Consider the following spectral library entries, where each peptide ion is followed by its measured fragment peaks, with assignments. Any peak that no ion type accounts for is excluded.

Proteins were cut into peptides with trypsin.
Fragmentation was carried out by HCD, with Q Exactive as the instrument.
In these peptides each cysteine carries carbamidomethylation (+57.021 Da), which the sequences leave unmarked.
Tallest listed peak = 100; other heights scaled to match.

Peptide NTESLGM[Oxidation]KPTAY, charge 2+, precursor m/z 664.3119
102.055 26 immonium E
136.076 36 immonium Y
143.118 14 internal LG-28
171.113 12 internal LG
173.092 9 internal TA
173.129 14 internal SL-28
181.097 8 internal PT-18
182.081 33 y1
183.112 8 internal SL-18
188.103 48 a2
198.087 24 b2-18
199.071 22 b2-17
199.107 11 internal PT
201.123 34 internal SL
203.102 6 internal TE-28
213.087 11 internal TE-18
216.098 100 b2
231.097 8 internal TE
253.118 15 y2
276.135 9 internal M[Oxidation]K
327.130 27 b3-18
328.113 10 b3-17
333.158 11 internal GM[Oxidation]K
345.141 23 b3
398.242 10 internal KPTA
405.180 8 internal SLGM[Oxidation]
414.161 27 b4-18
415.148 8 b4-17
432.171 18 b4
451.218 28 y4
527.245 12 b5-18
579.314 26 y5
598.285 7 y11-18^2
655.305 15 precursor-18^2
719.367 16 y7-64
726.346 11 y6
783.370 66 y7
896.448 25 y8
919.487 13 y9-64
983.485 46 y9
1048.522 8 y10-64
1094.512 8 y10-18
1112.530 21 y10
How sure: almost certain

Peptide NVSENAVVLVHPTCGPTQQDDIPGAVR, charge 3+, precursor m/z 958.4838
213.160 7 internal VL
214.118 47 b2
228.134 17 internal GAV
283.140 9 b3-18
301.151 10 b3
331.125 7 internal SEN
412.181 8 b4-18
482.276 10 y5-17
499.297 40 y5
527.214 4 b5-17
598.242 13 b6-17
600.299 4 y11^2
612.386 30 y6
615.267 22 b6
697.318 10 b7-17
714.346 16 b7
727.416 13 y7
796.388 8 b8-17
842.446 12 y8
856.402 25 y16^2
915.930 11 y17-18^2
924.938 30 y17^2
953.482 7 y9-17
970.490 11 y9
974.473 16 y18^2
1031.014 32 y19^2
1071.536 8 y20-18^2
1080.546 60 y20^2
1098.541 9 y10
1130.079 47 y21^2
1165.602 28 y22^2
1222.622 33 y23^2
1278.626 10 y12-18
1287.143 21 y24^2
1322.142 16 y25-17^2
1330.664 100 y25^2
1711.812 39 y16
1848.837 13 y17
How sure: almost certain

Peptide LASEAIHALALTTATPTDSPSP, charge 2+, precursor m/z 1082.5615
185.092 36 y2-18
199.109 2 internal TP
203.102 9 y2
272.125 5 internal SPS
282.144 6 y3-18
300.155 59 y3
314.136 5 internal PTD
369.178 3 y4-18
387.189 15 y4
401.166 22 internal PTDS
472.243 2 b5
484.203 5 y5-18
498.219 3 internal PTDSP
502.212 9 y5
585.249 24 y6-18
603.265 3 y6
682.303 10 y7-18
700.314 100 y7
722.384 10 b7
783.355 4 y8-18
793.420 17 b8
801.361 30 y8
872.405 5 y9
906.505 29 b9
973.447 5 y10
977.542 34 b10
1056.491 3 y11-18
1074.494 9 y11
1090.625 34 b11
1173.667 9 b12-18
1187.571 3 y12
1191.678 16 b12
1274.717 7 b13-18
1292.717 5 b13
1345.752 20 b14-18
1363.759 17 b14
1446.788 29 b15-18
1464.805 54 b15
1662.896 4 b17
1777.930 12 b18
1846.963 9 b19-18
1864.967 25 b19
How sure: almost certain